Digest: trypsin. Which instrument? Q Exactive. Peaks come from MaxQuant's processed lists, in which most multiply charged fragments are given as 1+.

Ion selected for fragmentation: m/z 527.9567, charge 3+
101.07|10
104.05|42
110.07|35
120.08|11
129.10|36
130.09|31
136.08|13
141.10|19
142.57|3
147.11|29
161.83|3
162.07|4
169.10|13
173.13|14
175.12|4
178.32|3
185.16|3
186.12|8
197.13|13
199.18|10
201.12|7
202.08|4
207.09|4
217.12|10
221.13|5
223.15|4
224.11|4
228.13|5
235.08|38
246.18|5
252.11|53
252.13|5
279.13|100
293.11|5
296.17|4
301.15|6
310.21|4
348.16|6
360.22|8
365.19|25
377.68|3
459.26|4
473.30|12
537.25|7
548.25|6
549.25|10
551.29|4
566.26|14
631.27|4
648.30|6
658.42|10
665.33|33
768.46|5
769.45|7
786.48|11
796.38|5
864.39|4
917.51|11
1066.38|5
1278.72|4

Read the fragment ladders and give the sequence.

Charge 3+ and m/z 527.9567 put the neutral mass of the precursor at 1580.848 Da.

The y series goes from the C-terminus, and its starting value is water plus a proton (19.018):
y1 147.11: +128.09 = K
y2 246.18: +99.07 = V
y3 360.22: +114.04 = N
y4 473.30: +113.08 = L/I
y5 658.42: +185.12 = K(+57.02)
y6 786.48: +128.06 = Q
y7 917.51: +131.03 = M
Whole peptide (MH+) minus the last y ion: 664.35 = an unread stretch

b ions, from the N-terminus, starting at a proton (1.007):
b2 252.11: +251.10 = a gap consistent with H + N
b3 365.19: +113.08 = L/I
b5 566.26: +201.07 = a gap consistent with N + S
b6 665.33: +99.07 = V
b7 796.38: +131.05 = M

So far the sequence reads [251.10 Da]L[201.07 Da]VMQK[+57.0215]LNVK, with masses in place of the unread parts. L = Leu or Ile.

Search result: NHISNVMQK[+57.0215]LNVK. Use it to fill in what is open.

251.10 Da is NH, whose residues add up to 251.102.
201.07 Da is SN, whose residues add up to 201.075.
The peptide's calculated mass is 1580.846 Da.

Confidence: probable
Annotation: 252.11 is b2+, 104.05 is imm(M), 235.08 is b2-NH3+, 129.10 is y1-H2O+, 110.07 is imm(H), 665.33 is b6+, 130.09 is y1-NH3+, 147.11 is y1+, 365.19 is b3+, 566.26 is b5+, 173.13 is internal IS-CO, 473.30 is y4+, 786.48 is y6+, 917.51 is y7+, 101.07 is imm(Q), 658.42 is y5+, 549.25 is b5-NH3+, 360.22 is y3+, 201.12 is internal IS, 769.45 is y6-NH3+, 548.25 is b5-H2O+, 648.30 is b6-NH3+, 348.16 is b3-NH3+, 301.15 is internal SNV, 246.18 is y2+, 796.38 is b7+, 228.13 is internal LN, 459.26 is y7++, 224.11 is a2+, 202.08 is internal SN